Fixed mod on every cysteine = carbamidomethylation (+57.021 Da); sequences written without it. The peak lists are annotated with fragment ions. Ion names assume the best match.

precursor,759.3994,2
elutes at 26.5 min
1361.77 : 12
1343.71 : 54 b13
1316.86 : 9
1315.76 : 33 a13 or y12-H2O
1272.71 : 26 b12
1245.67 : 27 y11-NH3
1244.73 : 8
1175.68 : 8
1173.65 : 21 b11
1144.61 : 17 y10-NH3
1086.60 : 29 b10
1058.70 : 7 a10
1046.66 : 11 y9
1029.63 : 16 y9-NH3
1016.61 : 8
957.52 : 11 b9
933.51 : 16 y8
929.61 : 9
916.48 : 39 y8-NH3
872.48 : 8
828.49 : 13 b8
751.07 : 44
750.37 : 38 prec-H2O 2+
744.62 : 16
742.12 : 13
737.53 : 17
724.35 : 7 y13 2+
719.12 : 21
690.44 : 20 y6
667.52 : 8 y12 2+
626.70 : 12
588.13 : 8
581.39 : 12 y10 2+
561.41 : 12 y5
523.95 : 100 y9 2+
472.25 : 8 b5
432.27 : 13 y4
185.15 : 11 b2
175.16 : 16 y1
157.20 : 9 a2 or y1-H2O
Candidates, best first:
- ALATDISREESVAR, 99%
Modified residues: none | Chemical formula: C62H108N20O24 | Precursor error: -0.2 ppm | Matched intensity: 75% | Backbone bonds with an ion: 11 of 13 | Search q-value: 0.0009 | Residues the ladder does not order: A3-T4, S7-R8

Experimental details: The sample: run type: fraction series; organism: Candidatus Nanohaloarchaeum antarcticus with Halorubrum lacusprofundi (enrichment co-culture); material: cells (whole cell protein extract); extract: SDS-PAGE gel slice, in-gel trypsin digest; fraction: gel slice below 52 kDa. The proteins had been digested by trypsin. The instrument was Orbitrap Fusion Lumos. The fragment scans are low resolution (about ±0.5 m/z).